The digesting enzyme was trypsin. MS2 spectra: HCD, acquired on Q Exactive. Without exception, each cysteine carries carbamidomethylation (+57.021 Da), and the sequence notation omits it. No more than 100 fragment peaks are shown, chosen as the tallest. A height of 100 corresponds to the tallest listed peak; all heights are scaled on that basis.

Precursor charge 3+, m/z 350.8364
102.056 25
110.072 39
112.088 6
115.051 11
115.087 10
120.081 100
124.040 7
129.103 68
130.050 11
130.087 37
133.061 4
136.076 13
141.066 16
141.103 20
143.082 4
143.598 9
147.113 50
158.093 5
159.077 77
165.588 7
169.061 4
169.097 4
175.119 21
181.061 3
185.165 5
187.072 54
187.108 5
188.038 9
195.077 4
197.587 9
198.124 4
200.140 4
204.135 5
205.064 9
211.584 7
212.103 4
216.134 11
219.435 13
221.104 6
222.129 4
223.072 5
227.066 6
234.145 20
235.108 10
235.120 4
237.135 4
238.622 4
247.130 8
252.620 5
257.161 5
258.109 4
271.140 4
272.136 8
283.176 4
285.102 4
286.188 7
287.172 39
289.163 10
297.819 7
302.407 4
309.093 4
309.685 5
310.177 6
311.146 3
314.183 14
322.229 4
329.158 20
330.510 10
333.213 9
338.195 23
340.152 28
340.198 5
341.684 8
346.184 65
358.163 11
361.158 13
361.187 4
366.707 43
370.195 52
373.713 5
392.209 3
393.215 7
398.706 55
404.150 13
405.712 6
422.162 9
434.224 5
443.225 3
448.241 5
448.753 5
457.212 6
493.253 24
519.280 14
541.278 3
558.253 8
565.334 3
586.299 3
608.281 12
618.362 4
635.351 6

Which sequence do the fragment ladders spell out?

The 3+ precursor at m/z 350.8364 corresponds to a neutral mass of 1049.487 Da.

The y ions, taken from the C-terminus, build up from water plus a proton (19.018):
y1 175.119: +156.101 = R
y2 289.163: +114.044 = N
y3 346.184: +57.021 = G
y4 493.253: +147.069 = F
y5 608.281: +115.028 = D
What is left from the last y ion to MH+: 442.21 = a gap, not read here

b series, read from the N-terminus, starting from a proton (1.007):
b? 314.183: +313.176 = a gap, not read here
b? 443.225: +129.042 = E
b? 558.253: +115.028 = D

Sequence with mass gaps: [gap 313.176]EDFGNR.

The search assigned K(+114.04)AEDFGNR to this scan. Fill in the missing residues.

Gap 313.176 -> K(+114.04)A (313.175)
The peptide's calculated mass is 1049.489 Da.

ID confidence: 99%
Peak labels: 102.056: immonium E; 112.088: immonium R-17; 120.081: immonium F; 158.093: y1-17; 175.119: y1; 247.130: y4(2+); 272.136: y2-17; 286.188: a2; 289.163: y2; 314.183: b2; 329.158: y3-17; 346.184: y3; 443.225: b3; 493.253: y4; 558.253: b4; 608.281: y5